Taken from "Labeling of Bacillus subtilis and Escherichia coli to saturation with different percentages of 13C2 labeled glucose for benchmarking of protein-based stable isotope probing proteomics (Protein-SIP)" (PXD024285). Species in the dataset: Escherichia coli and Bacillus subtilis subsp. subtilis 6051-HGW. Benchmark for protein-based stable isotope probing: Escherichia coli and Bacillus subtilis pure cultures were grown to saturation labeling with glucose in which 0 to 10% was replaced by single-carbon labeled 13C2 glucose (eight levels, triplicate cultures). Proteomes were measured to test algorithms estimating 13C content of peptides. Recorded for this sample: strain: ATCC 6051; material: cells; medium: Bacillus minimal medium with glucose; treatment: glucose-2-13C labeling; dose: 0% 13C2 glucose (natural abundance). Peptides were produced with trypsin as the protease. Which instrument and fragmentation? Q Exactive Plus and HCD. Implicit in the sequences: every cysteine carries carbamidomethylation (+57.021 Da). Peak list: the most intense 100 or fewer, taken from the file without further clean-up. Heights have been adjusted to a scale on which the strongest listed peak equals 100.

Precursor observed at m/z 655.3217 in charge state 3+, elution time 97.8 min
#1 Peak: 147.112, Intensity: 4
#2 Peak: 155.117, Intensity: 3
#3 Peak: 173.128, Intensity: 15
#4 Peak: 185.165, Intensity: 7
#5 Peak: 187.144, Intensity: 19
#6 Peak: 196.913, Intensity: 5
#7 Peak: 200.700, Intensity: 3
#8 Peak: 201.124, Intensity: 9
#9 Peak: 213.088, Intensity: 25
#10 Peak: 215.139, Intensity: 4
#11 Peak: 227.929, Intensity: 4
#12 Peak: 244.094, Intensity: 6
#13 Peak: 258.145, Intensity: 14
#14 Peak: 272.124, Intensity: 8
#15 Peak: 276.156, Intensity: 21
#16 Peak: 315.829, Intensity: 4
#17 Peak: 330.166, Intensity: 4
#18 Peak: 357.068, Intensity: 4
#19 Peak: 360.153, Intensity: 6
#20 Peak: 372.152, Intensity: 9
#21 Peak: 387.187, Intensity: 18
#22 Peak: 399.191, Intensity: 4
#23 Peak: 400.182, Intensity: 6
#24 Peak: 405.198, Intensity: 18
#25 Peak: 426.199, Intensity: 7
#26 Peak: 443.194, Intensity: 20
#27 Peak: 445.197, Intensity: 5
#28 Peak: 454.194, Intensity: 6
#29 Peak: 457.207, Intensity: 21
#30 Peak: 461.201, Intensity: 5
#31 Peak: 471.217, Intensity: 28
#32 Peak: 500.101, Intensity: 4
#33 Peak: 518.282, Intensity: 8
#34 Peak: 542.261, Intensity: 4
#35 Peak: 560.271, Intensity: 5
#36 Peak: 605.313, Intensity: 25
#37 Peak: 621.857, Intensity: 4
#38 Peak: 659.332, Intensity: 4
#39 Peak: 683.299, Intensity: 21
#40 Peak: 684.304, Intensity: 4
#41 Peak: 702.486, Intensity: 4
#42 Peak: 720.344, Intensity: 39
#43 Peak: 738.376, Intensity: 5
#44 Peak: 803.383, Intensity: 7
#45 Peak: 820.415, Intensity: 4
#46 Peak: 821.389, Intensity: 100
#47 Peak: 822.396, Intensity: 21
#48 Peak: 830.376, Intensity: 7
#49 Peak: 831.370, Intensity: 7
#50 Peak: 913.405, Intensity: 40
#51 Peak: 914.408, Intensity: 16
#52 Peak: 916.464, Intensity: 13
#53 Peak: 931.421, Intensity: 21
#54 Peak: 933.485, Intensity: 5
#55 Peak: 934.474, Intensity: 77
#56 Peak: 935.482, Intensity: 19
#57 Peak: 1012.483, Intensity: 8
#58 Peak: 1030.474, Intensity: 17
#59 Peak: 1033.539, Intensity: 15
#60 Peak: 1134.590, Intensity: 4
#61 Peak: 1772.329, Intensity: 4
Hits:
1. VGDQAPDFTVLTN[Deamidated]SLEEK (99%)
Mods: deamidation on N13
Chemical formula: C85H134N20O33
Calculated monoisotopic mass: 1962.9422 Da
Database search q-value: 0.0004
Protein match: Thiol peroxidase (tpx, P80864)
Taxon: Bacillus subtilis
Peak labels:
147.112 y1
173.128 TV-CO internal
187.144 LT-CO internal
201.124 TV internal
213.088 PD internal
215.139 LT internal
244.094 DQ internal
258.145 y2-H2O
272.124 b3
276.156 y2
330.166 LTN[Deamidated] internal
360.153 PDF internal
372.152 GDQA internal
387.187 y3-H2O
400.182 b4
405.198 y3
454.194 b5-NH3
461.201 PDFT internal
471.217 b5
518.282 y4
560.271 PDFTV internal
605.313 y5
683.299 b7
684.304 b7+i
720.344 y6
803.383 y7-H2O
821.389 y7
822.396 y7+i
830.376 b8
913.405 b9-H2O
914.408 b9-H2O+i
916.464 y8-H2O
931.421 b9
934.474 y8
935.482 y8+i
1012.483 b10-H2O
1030.474 b10
1033.539 y9
1134.590 y10